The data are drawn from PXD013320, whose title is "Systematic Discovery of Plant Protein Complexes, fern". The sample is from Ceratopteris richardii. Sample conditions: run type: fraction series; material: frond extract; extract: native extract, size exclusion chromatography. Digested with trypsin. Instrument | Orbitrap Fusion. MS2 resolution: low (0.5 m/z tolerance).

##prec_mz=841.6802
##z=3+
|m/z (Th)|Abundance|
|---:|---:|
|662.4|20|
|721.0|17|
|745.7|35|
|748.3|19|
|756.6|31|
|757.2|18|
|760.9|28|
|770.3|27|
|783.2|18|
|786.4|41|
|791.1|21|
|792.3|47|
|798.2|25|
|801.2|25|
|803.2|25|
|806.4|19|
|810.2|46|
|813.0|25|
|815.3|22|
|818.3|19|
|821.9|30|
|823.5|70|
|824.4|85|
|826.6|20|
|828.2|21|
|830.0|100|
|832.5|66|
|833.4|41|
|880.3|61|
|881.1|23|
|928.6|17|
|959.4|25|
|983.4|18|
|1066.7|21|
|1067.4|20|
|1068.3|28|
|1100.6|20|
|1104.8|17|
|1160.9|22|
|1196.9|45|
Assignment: VYQQSGTGPSSSDEDDDDLHEEL, 0.90
Formula: C102H151N27O48
Theoretical neutral mass: 2522.0205 Da
Cleavages seen: 4 of 22
Protein match: Luminal-binding protein 5 (KP509_32G054900, A0A8T2QVH8)
Position in protein: 658-680
Protein's organism: Ceratopteris richardii
Neutral mass: 2522.019 Da
Fragment annotation: y16 2+ (880.3) | b22 2+ (1196.9) | b15-H2O 2+ (760.9) | y18 2+ (959.4) | b20 2+ or y20 2+ (1067.4) | y9 (1100.6)